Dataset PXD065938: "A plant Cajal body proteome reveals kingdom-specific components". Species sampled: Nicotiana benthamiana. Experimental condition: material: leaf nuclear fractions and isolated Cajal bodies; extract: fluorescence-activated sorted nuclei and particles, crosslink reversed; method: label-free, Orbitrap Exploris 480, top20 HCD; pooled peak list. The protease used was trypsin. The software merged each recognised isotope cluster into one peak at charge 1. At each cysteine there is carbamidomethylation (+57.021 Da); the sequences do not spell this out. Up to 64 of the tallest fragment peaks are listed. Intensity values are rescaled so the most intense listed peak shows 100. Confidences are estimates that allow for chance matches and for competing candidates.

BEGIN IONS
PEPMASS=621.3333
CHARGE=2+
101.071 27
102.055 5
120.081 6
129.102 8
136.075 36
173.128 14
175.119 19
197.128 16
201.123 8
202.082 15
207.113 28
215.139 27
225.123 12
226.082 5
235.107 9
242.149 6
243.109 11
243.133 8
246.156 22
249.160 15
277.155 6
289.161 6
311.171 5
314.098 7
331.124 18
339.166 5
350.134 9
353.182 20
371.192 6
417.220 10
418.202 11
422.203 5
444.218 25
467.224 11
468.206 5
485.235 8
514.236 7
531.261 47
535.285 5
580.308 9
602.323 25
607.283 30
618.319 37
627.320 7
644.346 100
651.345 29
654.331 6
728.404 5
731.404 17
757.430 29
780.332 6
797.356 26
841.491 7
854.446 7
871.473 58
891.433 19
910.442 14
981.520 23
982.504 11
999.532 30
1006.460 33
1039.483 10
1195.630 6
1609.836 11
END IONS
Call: ELQNILNQNR (high)
Mods: none; Elemental formula: C51H88N18O18; Theoretical neutral mass: 1240.6524 Da; Error: -0.3 ppm; Matched intensity: 46%; Bonds covered: 8 of 9; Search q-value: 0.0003; From protein: Nuclear pore complex protein Nup133b (NbNup133b, W6JJC4); Position in protein: 721-730
Peak labels: {"101.071": "Imm-Q", "102.055": "a1+", "175.119": "y1+", "215.139": "a2+", "225.123": "b2-H2O+", "242.149": "int(LQ)", "243.109": "int(QN)", "243.133": "b2+", "289.161": "y2+", "353.182": "b3-H2O+", "371.192": "b3+", "417.220": "y3+", "467.224": "b4-H2O+", "468.206": "b4-NH3+", "485.235": "b4+", "514.236": "y4-NH3+", "531.261": "y4+", "580.308": "b5-H2O+", "627.320": "y5-NH3+", "644.346": "y5+", "757.430": "y6+", "854.446": "y7-NH3+", "871.473": "y7+", "982.504": "y8-NH3+", "999.532": "y8+"}